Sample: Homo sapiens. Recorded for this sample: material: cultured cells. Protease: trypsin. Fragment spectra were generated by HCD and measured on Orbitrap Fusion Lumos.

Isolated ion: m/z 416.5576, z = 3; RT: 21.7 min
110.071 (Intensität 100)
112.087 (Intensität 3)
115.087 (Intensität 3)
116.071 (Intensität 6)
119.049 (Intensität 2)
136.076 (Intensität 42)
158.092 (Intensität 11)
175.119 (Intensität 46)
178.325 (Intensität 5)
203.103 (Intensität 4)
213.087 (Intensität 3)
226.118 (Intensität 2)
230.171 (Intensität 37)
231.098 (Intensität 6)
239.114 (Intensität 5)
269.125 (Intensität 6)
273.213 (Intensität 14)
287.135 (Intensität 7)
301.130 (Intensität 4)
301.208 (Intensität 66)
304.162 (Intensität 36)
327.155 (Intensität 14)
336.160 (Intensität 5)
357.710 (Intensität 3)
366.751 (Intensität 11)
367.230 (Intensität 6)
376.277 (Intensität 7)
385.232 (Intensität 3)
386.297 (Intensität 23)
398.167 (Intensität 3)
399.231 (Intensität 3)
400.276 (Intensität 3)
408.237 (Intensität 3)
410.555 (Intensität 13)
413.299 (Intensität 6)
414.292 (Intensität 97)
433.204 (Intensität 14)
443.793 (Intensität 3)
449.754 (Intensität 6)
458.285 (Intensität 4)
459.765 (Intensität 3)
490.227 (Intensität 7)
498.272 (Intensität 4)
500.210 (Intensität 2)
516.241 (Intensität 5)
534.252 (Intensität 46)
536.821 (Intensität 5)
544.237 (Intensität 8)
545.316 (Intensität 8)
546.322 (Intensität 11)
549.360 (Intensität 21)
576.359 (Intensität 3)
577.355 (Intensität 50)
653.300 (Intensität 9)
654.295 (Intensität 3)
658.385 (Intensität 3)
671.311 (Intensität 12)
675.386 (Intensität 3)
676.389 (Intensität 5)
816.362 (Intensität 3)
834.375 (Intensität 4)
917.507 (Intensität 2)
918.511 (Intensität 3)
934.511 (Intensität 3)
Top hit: (tmt)-ALYHTEER 0.99
Modified residues: a TMT 6/10/11-plex tag on the N-terminus; Theoretical neutral mass: 1246.6509 Da; Precursor error: +0.1 ppm; Source protein: Inorganic pyrophosphatase 2, mitochondrial (PPA2, Q9H2U2); Position in protein: 33-40; Observed mass: 1246.651 Da
Interpreted peaks: y1 at 175.119, y2 at 304.162, y3 at 433.204, y4 at 534.252, y5 at 671.311, y5²⁺ at 336.160, y6 at 834.375, b1 at 301.208, b2 at 414.292, b3 at 577.355, b4²⁺ at 357.710, b5²⁺ at 408.237, y1-NH3 at 158.092, y2-NH3 at 287.135, y4-H2O at 516.241, y5-H2O at 653.300, y5-H2O²⁺ at 327.155, y6-H2O at 816.362, b5-H2O²⁺ at 399.231, a1 at 273.213, a2 at 386.297, a3 at 549.360, p-H2O³⁺ at 410.555, internal TE-CO at 203.103, internal TE-H2O at 213.087, internal TE at 231.098, internal HT at 239.114, internal YH at 301.130, imm H at 110.071, imm R-NH3 at 112.087, imm Y at 136.076, intact tag at 230.171